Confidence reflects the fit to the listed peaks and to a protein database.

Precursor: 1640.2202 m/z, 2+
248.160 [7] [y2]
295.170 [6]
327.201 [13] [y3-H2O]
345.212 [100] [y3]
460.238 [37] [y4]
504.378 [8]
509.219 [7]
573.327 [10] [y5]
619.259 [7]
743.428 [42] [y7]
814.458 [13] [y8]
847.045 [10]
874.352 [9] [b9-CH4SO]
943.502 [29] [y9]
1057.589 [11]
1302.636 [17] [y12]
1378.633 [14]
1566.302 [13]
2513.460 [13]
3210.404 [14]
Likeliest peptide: VMGM(+15.99)GQNM(+15.99)GYDAQNDAYVDMIEAGIIDPTK
Estimated confidence: 30%
Lower-ranked matches: VM(+15.99)GMGQNM(+15.99)GYDAQNDAYVDMIEAGIIDPTK (25%); VM(+15.99)GM(+15.99)GQNMGYDAQNDAYVDMIEAGIIDPTK (25%)
The peaks do not settle the modification site.

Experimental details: Derived from Schistosoma mansoni. Digested with trypsin.